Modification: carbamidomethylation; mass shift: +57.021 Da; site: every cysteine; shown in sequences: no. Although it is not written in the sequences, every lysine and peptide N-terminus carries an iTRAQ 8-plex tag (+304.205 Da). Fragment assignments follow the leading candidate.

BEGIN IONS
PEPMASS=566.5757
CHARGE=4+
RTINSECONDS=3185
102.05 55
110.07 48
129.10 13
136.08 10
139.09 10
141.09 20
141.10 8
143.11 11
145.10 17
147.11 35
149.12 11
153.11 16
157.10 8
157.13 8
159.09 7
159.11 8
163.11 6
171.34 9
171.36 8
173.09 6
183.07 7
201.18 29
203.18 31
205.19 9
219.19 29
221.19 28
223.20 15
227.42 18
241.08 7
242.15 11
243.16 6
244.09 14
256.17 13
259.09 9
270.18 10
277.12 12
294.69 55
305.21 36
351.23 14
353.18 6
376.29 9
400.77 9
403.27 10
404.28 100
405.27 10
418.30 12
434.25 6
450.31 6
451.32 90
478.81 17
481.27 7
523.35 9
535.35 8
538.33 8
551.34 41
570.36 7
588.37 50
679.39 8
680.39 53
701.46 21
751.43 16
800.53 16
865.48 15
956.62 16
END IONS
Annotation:
- 451.32: y1
- 588.37: y2
- 294.69: y2(2+)
- 701.46: y3
- 351.23: y3(2+)
- 800.53: y4
- 400.77: y4(2+)
- 450.31: y5(2+)
- 956.62: y6
- 478.81: y6(2+)
- 535.35: y7(2+)
- 404.28: b1
- 551.34: b2
- 680.39: b3
- 751.43: b4
- 865.48: b5
- 376.29: a1
- 523.35: a2
- 129.10: internal GV-CO
- 157.10: internal GV
- 242.15: internal ALG
- 256.17: internal GVV
- 102.05: Imm-E
- 110.07: Imm-H
ID: VFEANEEALGVVLHK
Certainty: 99%
Next best: n/a
Elemental formula: C89[13C]14H167N25[15N]2O29
Bonds covered: 12 of 14
Neutral mass: 2262.274 Da
Order not fixed by the main ion series: E6-A8

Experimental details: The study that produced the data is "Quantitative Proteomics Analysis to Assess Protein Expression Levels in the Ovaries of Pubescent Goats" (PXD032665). The sample is from Capra hircus. Sample conditions: strain: Anhui white goat; material: ovary; itraq mix: prepubertal and pubertal ovaries. Proteolysis: trypsin. The data come from Q Exactive HF.